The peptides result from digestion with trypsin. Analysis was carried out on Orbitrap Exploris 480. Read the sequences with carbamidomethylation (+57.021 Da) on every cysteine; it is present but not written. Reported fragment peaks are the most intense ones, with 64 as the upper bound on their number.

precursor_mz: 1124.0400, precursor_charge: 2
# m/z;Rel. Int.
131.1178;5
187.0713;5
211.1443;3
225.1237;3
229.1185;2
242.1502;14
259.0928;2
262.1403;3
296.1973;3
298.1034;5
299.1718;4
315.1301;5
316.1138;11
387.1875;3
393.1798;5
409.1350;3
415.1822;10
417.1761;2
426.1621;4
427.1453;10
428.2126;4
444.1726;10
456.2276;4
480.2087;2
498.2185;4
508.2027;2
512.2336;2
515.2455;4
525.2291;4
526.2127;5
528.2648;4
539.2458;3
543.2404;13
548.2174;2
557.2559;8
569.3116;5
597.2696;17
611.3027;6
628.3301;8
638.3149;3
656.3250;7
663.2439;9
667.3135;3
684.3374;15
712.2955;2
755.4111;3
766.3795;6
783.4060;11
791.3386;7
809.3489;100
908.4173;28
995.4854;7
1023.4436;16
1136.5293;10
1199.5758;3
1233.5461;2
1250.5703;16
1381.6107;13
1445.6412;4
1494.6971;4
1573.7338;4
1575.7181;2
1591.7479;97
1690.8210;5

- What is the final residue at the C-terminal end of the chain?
  The residue is lysine (K).

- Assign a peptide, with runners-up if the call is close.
  - IQGEEVPLMNLDVPDGFMDK - 0.99

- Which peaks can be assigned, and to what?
  - internal-GE, 187.0713
- internal-PL, 211.1443
- b(2)-NH3, 225.1237
- internal-EV, 229.1185
- b(2), 242.1502
- internal-EE, 259.0928
- y(2), 262.1403
- internal-GEE-H2O, 298.1034
- b(3), 299.1718
- internal-QGE, 315.1301
- internal-GEE, 316.1138
- y(3), 393.1798
- internal-GEEV, 415.1822
- internal-PDGF, 417.1761
- b(4), 428.2126
- internal-QGEE, 444.1726
- internal-PLMN, 456.2276
- b(5)-H2O, 539.2458
- internal-PDGFM, 548.2174
- b(5), 557.2559
- internal-PLMNL, 569.3116
- y(5), 597.2696
- a(6), 628.3301
- b(6)-H2O, 638.3149
- b(6), 656.3250
- internal-PDGFMD, 663.2439
- internal-PLMNLD, 684.3374
- y(6), 712.2955
- y(7)-H2O, 791.3386
- y(7), 809.3489
- y(8), 908.4173
- y(9), 1023.4436
- y(10), 1136.5293
- y(11)-NH3, 1233.5461
- y(11), 1250.5703
- y(12), 1381.6107
- y(13), 1494.6971
- y(14)-H2O, 1573.7338
- y(14), 1591.7479
- y(15), 1690.8210

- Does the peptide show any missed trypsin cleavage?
  None were missed.

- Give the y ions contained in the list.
  y2, y3, y5, y6, y7, y8, y9, y10, y11, y12, y13, y14 and y15.